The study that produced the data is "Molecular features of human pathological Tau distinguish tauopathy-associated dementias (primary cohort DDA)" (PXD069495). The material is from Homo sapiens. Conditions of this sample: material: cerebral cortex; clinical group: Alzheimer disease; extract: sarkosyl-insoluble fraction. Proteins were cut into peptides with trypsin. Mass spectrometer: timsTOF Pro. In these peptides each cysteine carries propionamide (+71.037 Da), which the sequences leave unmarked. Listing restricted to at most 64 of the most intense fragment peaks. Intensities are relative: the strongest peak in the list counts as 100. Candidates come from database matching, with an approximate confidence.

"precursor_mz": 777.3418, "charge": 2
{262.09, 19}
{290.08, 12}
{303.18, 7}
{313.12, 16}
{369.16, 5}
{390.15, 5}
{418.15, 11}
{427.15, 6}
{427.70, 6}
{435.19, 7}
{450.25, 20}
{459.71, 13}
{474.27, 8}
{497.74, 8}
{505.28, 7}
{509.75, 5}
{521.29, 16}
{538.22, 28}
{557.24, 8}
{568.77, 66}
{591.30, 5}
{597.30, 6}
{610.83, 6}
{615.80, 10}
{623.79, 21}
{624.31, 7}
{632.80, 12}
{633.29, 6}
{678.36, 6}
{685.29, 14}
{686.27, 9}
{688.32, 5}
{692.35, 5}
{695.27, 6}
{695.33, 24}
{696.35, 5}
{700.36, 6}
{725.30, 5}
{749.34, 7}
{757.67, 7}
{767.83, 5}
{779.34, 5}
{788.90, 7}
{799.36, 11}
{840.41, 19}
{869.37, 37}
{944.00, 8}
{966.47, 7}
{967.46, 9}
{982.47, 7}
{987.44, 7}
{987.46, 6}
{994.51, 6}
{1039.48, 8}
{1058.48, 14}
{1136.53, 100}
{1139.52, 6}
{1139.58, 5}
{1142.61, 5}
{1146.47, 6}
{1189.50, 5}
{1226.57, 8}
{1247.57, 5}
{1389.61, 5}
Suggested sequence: DCQPGLCCAFQR (secure, 99%)
Molecular formula: C63H100N20O20S3
Bonds covered: 9 of 11
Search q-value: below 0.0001
Protein's organism: Homo sapiens
Observed mass: 1552.669 Da
What each peak is: 303.18 (y2) | 450.25 (y3) | 521.29 (y4) | 695.33 (y5) | 869.37 (y6) | 435.19 (y6 2+) | 982.47 (y7) | 1039.48 (y8) | 1136.53 (y9) | 568.77 (y9 2+) | 632.80 (y10 2+) | 290.08 (b2) | 418.15 (b3) | 685.29 (b6) | 1247.57 (y10-NH3) | 262.09 (a2) | 390.15 (a3)